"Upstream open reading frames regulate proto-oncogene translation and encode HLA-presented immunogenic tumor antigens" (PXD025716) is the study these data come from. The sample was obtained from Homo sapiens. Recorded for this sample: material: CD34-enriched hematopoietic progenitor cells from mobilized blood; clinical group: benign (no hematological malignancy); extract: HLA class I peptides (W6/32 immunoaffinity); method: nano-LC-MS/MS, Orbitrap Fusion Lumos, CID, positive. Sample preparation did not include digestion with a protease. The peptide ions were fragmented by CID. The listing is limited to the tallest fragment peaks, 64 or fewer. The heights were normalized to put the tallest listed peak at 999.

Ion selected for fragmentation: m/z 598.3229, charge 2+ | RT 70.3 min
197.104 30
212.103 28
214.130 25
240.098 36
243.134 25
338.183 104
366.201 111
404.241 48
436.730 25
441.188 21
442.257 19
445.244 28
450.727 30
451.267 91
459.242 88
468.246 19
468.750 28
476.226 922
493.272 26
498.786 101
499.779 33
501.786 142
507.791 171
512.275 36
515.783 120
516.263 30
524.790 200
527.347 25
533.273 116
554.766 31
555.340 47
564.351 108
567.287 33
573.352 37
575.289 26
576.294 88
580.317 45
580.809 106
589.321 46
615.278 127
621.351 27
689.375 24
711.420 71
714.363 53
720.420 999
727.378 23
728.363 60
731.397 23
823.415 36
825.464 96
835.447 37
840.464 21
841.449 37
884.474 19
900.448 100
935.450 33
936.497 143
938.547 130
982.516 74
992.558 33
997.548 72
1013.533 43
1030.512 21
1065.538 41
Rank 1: GRFDVRWIF
P(correct): 0.99
Lower-ranked matches: none found
Calculated monoisotopic mass: 1194.6298 Da | Error: +1.2 ppm | Matched intensity: 50% | Source protein: YTH domain-containing family protein 2 (YTHDF2, Q9Y5A9) | Position in protein: 493-501 | Organism: Homo sapiens
Peak assignments: 197.104 [b2-NH3], 214.130 [b2], 366.201 [b6++], 442.257 [int VRW], 450.727 [b7-NH3++], 459.242 [b7++], 476.226 [b4], 515.783 [b8++], 555.340 [int VRWI], 575.289 [b5], 589.321 [precursor-H2O++], 621.351 [y4], 714.363 [b6-NH3], 720.420 [y5], 731.397 [b6], 835.447 [y6], 900.448 [b7-NH3], 982.516 [y7], 1013.533 [b8-NH3]